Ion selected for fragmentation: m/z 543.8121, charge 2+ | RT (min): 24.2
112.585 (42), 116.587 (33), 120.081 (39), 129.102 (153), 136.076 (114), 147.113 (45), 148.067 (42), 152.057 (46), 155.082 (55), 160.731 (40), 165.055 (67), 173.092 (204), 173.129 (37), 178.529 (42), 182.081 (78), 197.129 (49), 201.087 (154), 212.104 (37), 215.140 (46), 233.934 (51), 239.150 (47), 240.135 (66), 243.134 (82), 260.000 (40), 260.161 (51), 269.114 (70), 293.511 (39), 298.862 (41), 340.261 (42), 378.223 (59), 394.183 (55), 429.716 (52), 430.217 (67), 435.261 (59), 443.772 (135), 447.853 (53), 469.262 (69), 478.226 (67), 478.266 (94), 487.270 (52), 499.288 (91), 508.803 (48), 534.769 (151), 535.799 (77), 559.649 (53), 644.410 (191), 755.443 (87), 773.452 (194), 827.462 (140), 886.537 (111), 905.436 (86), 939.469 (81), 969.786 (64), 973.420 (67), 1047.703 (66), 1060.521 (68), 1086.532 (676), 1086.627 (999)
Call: AELEKQKQL (prob. 0.99)
Mods: none | Chemical formula: C47H83N13O16 | Precursor mass error: +1.4 ppm | Share of listed intensity explained: 29% | Bonds covered: 5 of 8 | Source protein: Thyroid receptor-interacting protein 11 (TRIP11, Q15643) | Protein positions: 1693-1701 | Measured neutral mass: 1085.610 Da | Residues whose order the peaks leave open: A1-E2, K5-K7
Fragment ions: 173.092 a2; 773.452 y6; 644.410 y5; 201.087 b2; 827.462 b7; 443.772 y7++; 886.537 y7; 478.266 b8++; 499.288 y4-NH3; 755.443 y6-H2O; 243.134 y2-NH3; 469.262 b8-H2O++; 435.261 y7-NH3++; 378.223 y6-H2O++; 260.161 y2

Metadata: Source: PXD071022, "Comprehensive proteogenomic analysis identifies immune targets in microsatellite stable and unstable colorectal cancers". This one is from Homo sapiens. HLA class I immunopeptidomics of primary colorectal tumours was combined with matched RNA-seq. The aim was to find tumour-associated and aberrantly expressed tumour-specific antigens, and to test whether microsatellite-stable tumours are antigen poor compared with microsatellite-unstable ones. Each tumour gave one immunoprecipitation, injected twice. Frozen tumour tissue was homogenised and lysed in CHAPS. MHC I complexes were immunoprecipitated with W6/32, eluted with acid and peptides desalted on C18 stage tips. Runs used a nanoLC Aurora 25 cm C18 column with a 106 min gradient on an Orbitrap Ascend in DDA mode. Conditions of this sample: material: primary tumor tissue (sigmoid colon); clinical group: colon adenocarcinoma; extract: HLA class I peptides (W6/32 immunoprecipitation). Digestion enzyme: none used. Instrument: Orbitrap Ascend.